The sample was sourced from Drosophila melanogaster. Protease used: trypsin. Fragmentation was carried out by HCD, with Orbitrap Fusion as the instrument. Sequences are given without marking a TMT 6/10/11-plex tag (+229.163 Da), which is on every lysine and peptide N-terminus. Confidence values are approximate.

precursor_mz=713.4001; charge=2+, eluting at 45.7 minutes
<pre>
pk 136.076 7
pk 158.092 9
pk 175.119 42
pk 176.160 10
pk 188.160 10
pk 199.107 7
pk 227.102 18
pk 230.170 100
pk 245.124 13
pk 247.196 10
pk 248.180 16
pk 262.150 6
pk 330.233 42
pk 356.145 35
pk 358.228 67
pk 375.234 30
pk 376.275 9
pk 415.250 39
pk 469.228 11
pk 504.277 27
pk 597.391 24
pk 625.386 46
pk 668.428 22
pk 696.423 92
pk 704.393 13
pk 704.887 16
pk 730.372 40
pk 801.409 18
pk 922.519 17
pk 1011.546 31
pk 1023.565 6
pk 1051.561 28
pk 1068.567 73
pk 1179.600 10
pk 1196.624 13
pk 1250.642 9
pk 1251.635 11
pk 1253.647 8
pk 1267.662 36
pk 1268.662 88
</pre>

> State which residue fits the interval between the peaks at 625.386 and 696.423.
Peak-to-peak difference 71.037; matches alanine (A), residue mass 71.037.

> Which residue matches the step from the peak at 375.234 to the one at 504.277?
Between the peaks lies a gap of 129.043, matching glutamate (E), for which the residue mass is 129.043.

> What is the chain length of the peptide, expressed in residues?
11 residues long.

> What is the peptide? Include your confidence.
QGPLAPEELSR, confident, 99%

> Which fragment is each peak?
158.09 → y1-NH3
175.12 → y1
199.11 → internal-PE-CO
227.10 → internal-PE
230.17 → whole tag
245.12 → y2-NH3
262.15 → y2
330.23 → a1
356.15 → internal-PEE
358.23 → b1
375.23 → y3
415.25 → b2
469.23 → internal-PEEL
504.28 → y4
597.39 → a4
625.39 → b4
668.43 → a5
696.42 → b5
704.39 → p-H2O 2+
704.89 → p-NH3 2+
730.37 → y6
801.41 → y7
922.52 → b7
1011.55 → y9
1023.57 → a8
1051.56 → b8
1068.57 → y10

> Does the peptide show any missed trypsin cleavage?
Zero missed sites.

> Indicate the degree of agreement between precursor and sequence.
The deviation from the calculated m/z of 713.3986 is +2.1 ppm.